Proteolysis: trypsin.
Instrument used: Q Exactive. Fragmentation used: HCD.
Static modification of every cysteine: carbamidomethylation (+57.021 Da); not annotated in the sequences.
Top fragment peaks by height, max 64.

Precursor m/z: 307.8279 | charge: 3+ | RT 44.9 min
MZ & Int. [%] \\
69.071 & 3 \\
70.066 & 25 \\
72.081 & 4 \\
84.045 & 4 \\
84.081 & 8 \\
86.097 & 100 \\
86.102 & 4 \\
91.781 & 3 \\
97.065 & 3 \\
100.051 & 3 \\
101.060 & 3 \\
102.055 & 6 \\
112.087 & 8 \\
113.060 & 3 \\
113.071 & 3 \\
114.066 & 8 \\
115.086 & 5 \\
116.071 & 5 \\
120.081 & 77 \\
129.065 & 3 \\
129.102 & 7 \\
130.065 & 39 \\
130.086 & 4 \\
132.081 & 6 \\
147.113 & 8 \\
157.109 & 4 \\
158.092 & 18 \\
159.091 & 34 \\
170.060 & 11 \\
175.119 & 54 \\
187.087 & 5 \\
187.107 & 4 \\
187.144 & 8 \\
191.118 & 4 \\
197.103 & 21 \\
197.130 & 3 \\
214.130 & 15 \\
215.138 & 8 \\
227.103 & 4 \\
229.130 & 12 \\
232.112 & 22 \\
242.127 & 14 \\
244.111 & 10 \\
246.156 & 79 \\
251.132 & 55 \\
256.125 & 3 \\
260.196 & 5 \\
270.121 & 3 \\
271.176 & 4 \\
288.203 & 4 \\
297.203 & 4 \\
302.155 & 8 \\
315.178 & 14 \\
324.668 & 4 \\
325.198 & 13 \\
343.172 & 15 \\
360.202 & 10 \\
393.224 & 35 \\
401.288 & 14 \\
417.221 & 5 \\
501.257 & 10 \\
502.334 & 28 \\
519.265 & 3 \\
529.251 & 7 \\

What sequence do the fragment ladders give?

Converting the precursor at m/z 307.8279 (3+) to neutral mass gives 920.462 Da.

y ladder as read from the C-terminus, with water plus a proton (19.018) as the base:
y1 175.119: +156.101 = R
y2 246.156: +71.037 = A
y3 393.224: +147.068 = F
MH+ - last y ion: 528.25 = residues not identified by this step

b-ion ladder, read starting at the N-terminus, from a single proton (1.007):
b2 214.130: +213.123 = maybe G + R, or N + V; order not shown
b3 343.172: +129.042 = E
b4 529.251: +186.079 = W
MH+ minus water minus the last b ion: 374.21 = residues not identified by this step

That gives (213.123 Da)EWFAR; these steps do not settle the rest.

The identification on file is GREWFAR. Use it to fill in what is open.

- GR: calculated 213.123, observed 213.123
Whole peptide: calculated 920.462 Da, measured 920.462.

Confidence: high
Peak identities:
175.119: y1
246.156: y2
393.224: y3
214.130: b2
343.172: b3
529.251: b4
157.109: y1-H2O
158.092: y1-NH3
229.130: y2-NH3
197.103: b2-NH3
256.125: b4-H2O++
315.178: a3
501.257: a4
302.155: parent-NH3+++
84.045: imm(E-H2O)
102.055: imm(E)
112.087: imm(R-NH3)
120.081: imm(F)
159.091: imm(W)